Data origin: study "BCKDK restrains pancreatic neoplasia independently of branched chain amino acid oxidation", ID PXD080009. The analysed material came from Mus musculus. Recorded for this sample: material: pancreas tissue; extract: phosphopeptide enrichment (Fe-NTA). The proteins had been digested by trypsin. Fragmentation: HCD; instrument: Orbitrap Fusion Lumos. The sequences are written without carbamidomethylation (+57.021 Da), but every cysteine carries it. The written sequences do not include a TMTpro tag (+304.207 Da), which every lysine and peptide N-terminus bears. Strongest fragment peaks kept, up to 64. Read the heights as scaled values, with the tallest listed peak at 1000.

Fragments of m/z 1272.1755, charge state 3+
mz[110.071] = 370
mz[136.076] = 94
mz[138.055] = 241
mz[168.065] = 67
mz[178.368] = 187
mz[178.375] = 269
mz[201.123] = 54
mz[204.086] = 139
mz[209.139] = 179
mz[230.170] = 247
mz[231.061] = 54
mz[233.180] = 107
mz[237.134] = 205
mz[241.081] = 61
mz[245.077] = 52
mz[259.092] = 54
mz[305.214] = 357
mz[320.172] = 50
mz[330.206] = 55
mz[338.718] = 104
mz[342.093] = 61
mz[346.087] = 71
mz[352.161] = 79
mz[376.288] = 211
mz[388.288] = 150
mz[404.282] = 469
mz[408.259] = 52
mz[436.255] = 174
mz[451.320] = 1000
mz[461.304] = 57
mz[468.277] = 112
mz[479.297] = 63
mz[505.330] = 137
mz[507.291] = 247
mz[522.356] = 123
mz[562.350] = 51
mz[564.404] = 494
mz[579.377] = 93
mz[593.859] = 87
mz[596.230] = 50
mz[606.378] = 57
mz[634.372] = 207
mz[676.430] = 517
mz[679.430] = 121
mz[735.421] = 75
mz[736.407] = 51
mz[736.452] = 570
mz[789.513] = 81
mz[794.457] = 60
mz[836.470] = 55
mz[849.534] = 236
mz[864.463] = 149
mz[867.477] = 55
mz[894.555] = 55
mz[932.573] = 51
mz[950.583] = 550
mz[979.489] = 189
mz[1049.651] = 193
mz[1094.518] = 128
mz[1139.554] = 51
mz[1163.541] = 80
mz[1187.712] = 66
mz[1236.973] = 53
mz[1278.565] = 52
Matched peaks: y1+ 451.320, y2+ 564.404, y3+ 679.430, y4+ 736.452, y5+ 849.534, y6+ 950.583, y7+ 1049.651, y8++ 593.859, b1+ 404.282, b2+ 505.330, b3+ 634.372, b4+ 735.421, b5+ 864.463, b6+ 979.489, b7+ 1094.518, y6-H2O+ 932.573, b8-H3PO4+ 1163.541, b9-H3PO4+ 1278.565, a1+ 376.288, a3+ 606.378, a5+ 836.470, internal VT 201.123, internal VH-CO 209.139, internal DD 231.061, internal VH 237.134, internal ED 245.077, internal DDD 346.087, internal DVH 352.161, H immonium 110.071, cleaved tag 305.214
Proposed peptide: VTETEDDS(ph)DS(ph)DS(ph)DDDEDDVHVTIGDIK
How sure: fairly high
Mods: phosphorylation on S8, phosphorylation on S10 and phosphorylation on S12
Formula: C133[13C]14H233N32[15N]4O75P3
Monoisotopic mass: 3813.5089 Da
Matched intensity: 63%
Bond coverage: 15 of 26
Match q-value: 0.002
From protein: Pre-mRNA 3'-end-processing factor FIP1 (Fip1l1, Q9D824)
Location: 77-103
Protein's organism: Mus musculus
Observed mass: 3813.505 Da